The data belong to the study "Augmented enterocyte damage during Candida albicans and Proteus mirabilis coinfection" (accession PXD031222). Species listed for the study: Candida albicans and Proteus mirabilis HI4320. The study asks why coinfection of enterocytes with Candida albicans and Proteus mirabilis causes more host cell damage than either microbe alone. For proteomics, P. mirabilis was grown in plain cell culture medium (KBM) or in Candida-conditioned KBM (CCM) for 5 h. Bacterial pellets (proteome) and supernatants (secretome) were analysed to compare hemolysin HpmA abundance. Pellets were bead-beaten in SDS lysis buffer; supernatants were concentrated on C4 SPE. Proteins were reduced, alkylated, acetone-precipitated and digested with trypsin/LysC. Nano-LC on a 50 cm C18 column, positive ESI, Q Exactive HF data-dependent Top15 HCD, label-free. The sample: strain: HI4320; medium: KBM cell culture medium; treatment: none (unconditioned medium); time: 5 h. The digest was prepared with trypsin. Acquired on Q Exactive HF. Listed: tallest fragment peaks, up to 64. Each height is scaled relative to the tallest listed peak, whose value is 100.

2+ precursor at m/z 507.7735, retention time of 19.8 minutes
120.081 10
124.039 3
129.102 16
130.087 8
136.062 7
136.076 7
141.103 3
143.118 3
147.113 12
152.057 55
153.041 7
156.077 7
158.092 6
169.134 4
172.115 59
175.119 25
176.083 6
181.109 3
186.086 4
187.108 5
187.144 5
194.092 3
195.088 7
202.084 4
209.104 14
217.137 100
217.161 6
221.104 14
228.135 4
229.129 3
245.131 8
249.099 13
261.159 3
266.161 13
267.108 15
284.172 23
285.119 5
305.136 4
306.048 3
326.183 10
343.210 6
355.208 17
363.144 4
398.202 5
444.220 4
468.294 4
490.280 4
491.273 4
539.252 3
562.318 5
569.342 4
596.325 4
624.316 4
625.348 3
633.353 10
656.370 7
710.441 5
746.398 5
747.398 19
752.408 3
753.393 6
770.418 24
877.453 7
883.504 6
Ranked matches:
1) MINSTIAHK, 99%
Calculated mass: 1013.5328 Da; Error: -0.3 ppm; Explained intensity: 37%; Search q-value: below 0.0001; Protein match: Transcriptional regulator (PMI0982, B4EVK6); Protein's organism: Proteus mirabilis; Neutral mass: 1013.532 Da
Peaks accounted for: 147.11 is y_1, 284.17 is y_2, 355.21 is y_3, 468.29 is y_4, 569.34 is y_5, 656.37 is y_6, 770.42 is y_7, 883.50 is y_8, 245.13 is b_2, 129.10 is y_1-18, 130.09 is y_1-17, 266.16 is y_2-18, 752.41 is y_7-18, 753.39 is y_7-17, 217.14 is a_2